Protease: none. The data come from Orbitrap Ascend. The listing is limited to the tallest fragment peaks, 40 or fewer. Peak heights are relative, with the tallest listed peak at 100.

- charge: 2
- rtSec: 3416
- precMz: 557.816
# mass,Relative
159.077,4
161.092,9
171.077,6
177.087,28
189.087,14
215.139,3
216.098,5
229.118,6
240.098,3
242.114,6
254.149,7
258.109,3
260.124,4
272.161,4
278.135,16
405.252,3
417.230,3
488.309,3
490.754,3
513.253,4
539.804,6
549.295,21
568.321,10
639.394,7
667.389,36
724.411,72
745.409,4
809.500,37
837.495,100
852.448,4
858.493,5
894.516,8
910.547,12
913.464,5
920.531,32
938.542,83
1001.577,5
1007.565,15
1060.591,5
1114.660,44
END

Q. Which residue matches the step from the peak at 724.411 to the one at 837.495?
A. They sit 113.084 apart, and that matches leucine or isoleucine (L/I) (residue mass 113.084).

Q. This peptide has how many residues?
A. Peptide length = 11 residues.

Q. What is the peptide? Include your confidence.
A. RPNSLVGITSA
Confidence: 0.99

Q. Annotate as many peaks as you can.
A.
  159.077 y2-H2O
  161.092 int(TS-CO)
  171.077 int(TS-H2O)
  177.087 y2
  189.087 int(TS)
  215.139 int(IT)
  254.149 int(GIT-H2O)
  260.124 y3-H2O
  272.161 int(GIT)
  278.135 y3
  568.321 b5
  639.394 a6
  667.389 b6
  724.411 b7
  809.500 a8
  837.495 b8
  910.547 a9
  920.531 b9-H2O
  938.542 b9
  1007.565 b10-H2O

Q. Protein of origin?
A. Protein phosphatase 1 regulatory subunit 12A (PPP1R12A, O14974), residues 799 to 809.